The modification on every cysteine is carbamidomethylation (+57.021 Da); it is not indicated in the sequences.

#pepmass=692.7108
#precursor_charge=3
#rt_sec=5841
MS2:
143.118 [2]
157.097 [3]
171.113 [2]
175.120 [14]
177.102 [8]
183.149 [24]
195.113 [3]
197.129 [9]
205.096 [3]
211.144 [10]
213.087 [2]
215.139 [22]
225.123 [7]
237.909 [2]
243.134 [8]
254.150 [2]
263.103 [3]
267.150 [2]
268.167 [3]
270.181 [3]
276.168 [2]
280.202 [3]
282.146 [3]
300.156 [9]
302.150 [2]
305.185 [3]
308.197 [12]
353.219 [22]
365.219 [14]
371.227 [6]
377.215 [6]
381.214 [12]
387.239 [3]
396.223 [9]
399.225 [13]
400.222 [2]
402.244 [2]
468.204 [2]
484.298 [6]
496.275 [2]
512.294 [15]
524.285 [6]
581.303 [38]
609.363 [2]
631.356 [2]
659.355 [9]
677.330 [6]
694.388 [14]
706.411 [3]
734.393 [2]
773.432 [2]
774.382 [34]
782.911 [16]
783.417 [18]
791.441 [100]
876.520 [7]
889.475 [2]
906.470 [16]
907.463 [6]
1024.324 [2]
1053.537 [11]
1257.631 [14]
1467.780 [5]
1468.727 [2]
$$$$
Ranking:
1) EIGVLPPIGFFDPLGFTTR: very high
Monoisotopic mass: 2075.1092 Da; Matched intensity: 79%; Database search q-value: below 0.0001; Species: Phaeodactylum tricornutum; Observed mass: 2075.111 Da
Fragment annotation:
m/z 175.120: y1
m/z 276.168: y2
m/z 377.215: y3
m/z 524.285: y4
m/z 581.303: y5
m/z 694.388: y6
m/z 791.441: y7
m/z 396.223: y7^2+
m/z 906.470: y8
m/z 1053.537: y9
m/z 1257.631: y11
m/z 1467.780: y13
m/z 734.393: y13^2+
m/z 782.911: y14^2+
m/z 243.134: b2
m/z 300.156: b3
m/z 399.225: b4
m/z 609.363: b6
m/z 706.411: b7
m/z 876.520: b9
m/z 773.432: y7-H2O
m/z 225.123: b2-H2O
m/z 282.146: b3-H2O
m/z 381.214: b4-H2O
m/z 215.139: a2
m/z 371.227: a4
m/z 143.118: IG-CO internal
m/z 157.097: GV internal
m/z 171.113: IG internal
m/z 177.102: GF-CO internal
m/z 183.149: LP-CO internal
m/z 195.113: PP internal
m/z 205.096: GF internal
m/z 211.144: LP internal
m/z 213.087: DP internal
m/z 263.103: FD internal
m/z 268.167: PIG internal
m/z 270.181: IGV internal
m/z 308.197: LPP internal
m/z 365.219: PPIG internal
m/z 659.355: PPIGFF internal
m/z 677.330: PIGFFD internal
m/z 783.417: y14^2+ M+1

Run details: Species: Phaeodactylum tricornutum. Recorded for this sample: material: cells. Enzyme: trypsin. Analysis was carried out on Q Exactive Plus.